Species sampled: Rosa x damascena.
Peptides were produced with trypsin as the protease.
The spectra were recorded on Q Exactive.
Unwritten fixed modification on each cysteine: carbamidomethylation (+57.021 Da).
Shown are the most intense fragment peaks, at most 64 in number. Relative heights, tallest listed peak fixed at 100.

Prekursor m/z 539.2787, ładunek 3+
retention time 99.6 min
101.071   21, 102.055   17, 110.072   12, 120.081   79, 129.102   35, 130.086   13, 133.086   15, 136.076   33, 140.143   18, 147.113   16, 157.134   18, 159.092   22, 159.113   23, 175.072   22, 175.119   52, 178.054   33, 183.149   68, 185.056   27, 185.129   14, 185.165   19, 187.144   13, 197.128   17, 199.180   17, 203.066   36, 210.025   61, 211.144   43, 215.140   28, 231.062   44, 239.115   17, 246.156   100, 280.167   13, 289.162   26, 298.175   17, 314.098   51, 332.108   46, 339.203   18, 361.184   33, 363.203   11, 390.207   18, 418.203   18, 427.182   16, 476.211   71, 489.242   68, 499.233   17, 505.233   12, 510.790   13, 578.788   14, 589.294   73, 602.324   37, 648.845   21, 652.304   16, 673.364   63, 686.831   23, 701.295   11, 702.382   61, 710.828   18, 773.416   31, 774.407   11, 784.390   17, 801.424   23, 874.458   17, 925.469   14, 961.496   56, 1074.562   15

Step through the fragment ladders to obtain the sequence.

Given a precursor m/z of 539.2787 and a charge of 3+, the neutral mass equals 1614.814 Da.

y ions: C-terminus first, starting mass water plus a proton (19.018):
y1 175.119: +156.101 = R
y2 246.156: +71.037 = A
y3 361.184: +115.028 = D
y4 476.211: +115.027 = D
y5 589.294: +113.083 = L/I
y6 702.382: +113.088 = L/I
y7 773.416: +71.034 = A
y8 874.458: +101.042 = T
y9 961.496: +87.038 = S
The last y ion falls 654.33 short of MH+, which corresponds to residues not identified by this step

b ions in order from the N-terminus, measured from a proton (1.007):
b2 231.062: +230.055 = a mass that would fit D + D
b3 332.108: +101.046 = T

From b 332.108, y 961.496 and the neutral mass: 323.22 = residues not identified by this step

Putting the steps together: <230.055>T<323.22>STALLDDAR. This is not a full sequence. Mass does not tell L from I, so L stands for either.

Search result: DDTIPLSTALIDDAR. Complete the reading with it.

230.055: DD, 230.054 by calculation
323.22: IPL, 323.221 by calculation
The whole peptide comes to 1614.810 Da, against 1614.814 measured.

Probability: 99%
Peaks accounted for: y2 = 246.156; y5 = 589.294; y4 = 476.211; y6 = 702.382; y9 = 961.496; y1 = 175.119; b3-H2O = 314.098; b3 = 332.108; b2 = 231.062; a2 = 203.066; y3 = 361.184; y7 = 773.416; internal PLS = 298.175; y8 = 874.458; b4-H2O = 427.182; internal PLS-H2O = 280.167